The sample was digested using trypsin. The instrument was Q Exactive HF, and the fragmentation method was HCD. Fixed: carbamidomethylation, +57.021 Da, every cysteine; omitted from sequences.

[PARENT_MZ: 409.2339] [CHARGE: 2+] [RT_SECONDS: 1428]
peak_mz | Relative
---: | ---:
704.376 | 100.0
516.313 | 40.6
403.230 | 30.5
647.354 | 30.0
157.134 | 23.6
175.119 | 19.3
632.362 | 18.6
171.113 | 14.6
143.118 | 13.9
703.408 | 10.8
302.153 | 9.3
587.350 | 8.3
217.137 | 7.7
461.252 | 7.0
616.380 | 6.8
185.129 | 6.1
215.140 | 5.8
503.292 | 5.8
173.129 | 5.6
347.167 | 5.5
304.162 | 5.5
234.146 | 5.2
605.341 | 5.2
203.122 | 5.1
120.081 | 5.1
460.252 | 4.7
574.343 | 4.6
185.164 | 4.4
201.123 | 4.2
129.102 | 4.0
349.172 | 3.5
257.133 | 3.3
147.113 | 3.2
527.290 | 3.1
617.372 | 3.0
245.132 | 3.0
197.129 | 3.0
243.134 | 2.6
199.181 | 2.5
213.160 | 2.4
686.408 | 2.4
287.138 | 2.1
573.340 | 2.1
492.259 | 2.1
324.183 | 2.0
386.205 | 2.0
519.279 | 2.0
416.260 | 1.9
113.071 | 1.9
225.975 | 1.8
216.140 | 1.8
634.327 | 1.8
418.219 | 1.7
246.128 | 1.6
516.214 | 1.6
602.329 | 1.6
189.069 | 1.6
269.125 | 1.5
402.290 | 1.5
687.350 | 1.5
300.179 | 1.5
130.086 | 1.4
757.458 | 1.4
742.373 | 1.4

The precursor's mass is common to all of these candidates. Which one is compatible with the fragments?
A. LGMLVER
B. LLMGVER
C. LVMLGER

A, that is, LGMLVER. Count of matched b and y ions: 9 for A, 5 for B and 4 for C.

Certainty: 99%
Assignments:
- 175.119: y1
- 304.162: y2
- 403.230: y3
- 516.313: y4
- 647.354: y5
- 324.183: y5(2+)
- 704.376: y6
- 171.113: b2
- 302.153: b3
- 287.138: y2-NH3
- 386.205: y3-NH3
- 687.350: y6-NH3
- 143.118: a2
- 185.164: LV-CO internal
- 189.069: GM internal
- 213.160: LV internal
- 217.137: ML-CO internal
- 245.132: ML internal